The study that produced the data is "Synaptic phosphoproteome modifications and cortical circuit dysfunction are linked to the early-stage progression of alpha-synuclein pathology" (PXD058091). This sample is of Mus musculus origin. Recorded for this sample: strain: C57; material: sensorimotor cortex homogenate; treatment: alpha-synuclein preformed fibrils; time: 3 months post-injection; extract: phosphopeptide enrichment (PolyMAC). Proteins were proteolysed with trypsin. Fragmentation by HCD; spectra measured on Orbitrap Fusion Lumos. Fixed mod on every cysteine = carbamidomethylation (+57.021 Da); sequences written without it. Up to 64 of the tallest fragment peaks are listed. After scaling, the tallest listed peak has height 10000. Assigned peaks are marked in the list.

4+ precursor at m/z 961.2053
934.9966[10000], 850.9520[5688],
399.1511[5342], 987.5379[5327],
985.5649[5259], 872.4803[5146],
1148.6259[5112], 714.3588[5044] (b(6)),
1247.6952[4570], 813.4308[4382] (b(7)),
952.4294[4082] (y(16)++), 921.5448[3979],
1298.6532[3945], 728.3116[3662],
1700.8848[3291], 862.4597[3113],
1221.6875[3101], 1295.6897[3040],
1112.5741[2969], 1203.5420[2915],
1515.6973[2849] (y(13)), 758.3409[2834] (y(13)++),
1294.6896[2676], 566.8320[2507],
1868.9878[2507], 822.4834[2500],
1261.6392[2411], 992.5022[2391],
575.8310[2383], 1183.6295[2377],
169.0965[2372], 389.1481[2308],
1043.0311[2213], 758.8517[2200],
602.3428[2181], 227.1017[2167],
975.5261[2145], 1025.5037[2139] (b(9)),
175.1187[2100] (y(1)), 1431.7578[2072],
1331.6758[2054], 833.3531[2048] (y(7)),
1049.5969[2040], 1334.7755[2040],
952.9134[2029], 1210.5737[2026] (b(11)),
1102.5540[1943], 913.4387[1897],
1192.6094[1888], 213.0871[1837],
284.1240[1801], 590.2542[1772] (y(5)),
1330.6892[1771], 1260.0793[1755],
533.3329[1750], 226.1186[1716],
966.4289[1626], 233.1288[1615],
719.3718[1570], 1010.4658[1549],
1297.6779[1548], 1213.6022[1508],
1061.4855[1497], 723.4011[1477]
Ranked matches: {"IMRPTDVPDQGLLCDLLWSDPDKDVQGWGENDR as its M+1 isotope": "80%"}
Observed mass: 3840.792 Da (M+1 peak)